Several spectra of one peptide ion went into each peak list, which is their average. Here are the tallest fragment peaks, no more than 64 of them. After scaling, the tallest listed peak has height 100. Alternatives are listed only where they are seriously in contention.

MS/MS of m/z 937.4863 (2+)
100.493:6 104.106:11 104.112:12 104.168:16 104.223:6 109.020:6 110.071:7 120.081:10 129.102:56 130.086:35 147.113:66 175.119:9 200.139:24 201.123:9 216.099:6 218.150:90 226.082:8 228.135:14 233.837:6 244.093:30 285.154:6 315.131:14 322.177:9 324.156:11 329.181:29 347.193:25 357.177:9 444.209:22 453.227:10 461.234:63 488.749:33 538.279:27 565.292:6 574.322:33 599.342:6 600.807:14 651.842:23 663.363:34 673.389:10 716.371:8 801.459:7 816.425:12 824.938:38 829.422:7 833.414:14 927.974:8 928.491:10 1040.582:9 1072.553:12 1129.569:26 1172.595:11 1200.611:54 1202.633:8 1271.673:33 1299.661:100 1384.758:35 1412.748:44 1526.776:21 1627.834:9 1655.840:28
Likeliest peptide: E(-18.01)LPPEERPAAGAVIN(+0.98)EAK, 99%
Modified residues: cyclisation to pyroglutamate on E1 and deamidation on N15; Formula: C82H132N22O28; Share of listed intensity explained: 59%; From protein: Phenylalanine--tRNA ligase alpha subunit (pheS, P08312); Location: 47-64
Explained peaks:
100.493 6 ?
104.106 11 ?
104.112 12 ?
104.168 16 ?
104.223 6 ?
109.020 6 ?
110.071 7 ?
120.081 10 ?
129.102 56 y1-H2O
130.086 35 y1-NH3
147.113 66 y1
175.119 9 ?
200.139 24 y2-H2O
201.123 9 y2-NH3
216.099 6 ?
218.150 90 y2
226.082 8 ?
228.135 14 int(GAV)
233.837 6 ?
244.093 30 ?
285.154 6 ?
315.131 14 ?
322.177 9 b3
324.156 11 int(PPE)
329.181 29 y3-H2O
347.193 25 y3
357.177 9 ?
444.209 22 y4-H2O
453.227 10 ?
461.234 63 ?
488.749 33 ?
538.279 27 ?
565.292 6 b11^2
574.322 33 ?
599.342 6 y12^2
600.807 14 b12^2
651.842 23 ?
663.363 34 ?
673.389 10 ?
716.371 8 ?
801.459 7 ?
816.425 12 y16-H2O^2
824.938 38 ?
829.422 7 ?
833.414 14 b7
927.974 8 ?
928.491 10 p-H2O^2
1040.582 9 ?
1072.553 12 b10
1129.569 26 b11
1172.595 11 a12
1200.611 54 b12
1202.633 8 ?
1271.673 33 a13
1299.661 100 b13
1384.758 35 a14
1412.748 44 b14
1526.776 21 ?
1627.834 9 ?
1655.840 28 ?

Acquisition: In terms of species, the sample is from Escherichia coli. Ion dissociation was performed by HCD.